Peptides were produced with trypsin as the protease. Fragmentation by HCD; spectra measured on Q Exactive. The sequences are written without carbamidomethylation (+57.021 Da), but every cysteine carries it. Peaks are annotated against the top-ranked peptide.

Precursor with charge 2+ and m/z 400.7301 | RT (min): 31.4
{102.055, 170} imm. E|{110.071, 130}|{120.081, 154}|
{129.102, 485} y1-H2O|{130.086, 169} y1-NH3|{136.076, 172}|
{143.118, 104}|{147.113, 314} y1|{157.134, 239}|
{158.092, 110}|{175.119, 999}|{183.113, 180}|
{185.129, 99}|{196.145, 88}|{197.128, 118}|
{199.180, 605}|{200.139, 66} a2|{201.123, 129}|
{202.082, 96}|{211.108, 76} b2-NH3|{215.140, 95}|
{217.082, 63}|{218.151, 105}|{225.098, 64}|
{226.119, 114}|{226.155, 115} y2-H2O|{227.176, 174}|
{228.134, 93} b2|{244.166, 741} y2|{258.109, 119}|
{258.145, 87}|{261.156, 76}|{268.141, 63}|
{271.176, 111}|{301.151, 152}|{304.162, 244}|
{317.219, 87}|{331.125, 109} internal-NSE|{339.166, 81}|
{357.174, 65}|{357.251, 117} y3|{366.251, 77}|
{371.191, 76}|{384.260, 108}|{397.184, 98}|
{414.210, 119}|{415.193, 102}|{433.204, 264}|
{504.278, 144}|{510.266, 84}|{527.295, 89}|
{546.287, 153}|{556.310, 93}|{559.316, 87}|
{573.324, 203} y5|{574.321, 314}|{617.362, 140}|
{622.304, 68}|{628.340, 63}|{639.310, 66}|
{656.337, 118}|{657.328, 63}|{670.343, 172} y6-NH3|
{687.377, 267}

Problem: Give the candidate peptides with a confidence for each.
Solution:
#1 LNSELPK (confident, 98%)

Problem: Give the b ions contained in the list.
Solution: b2.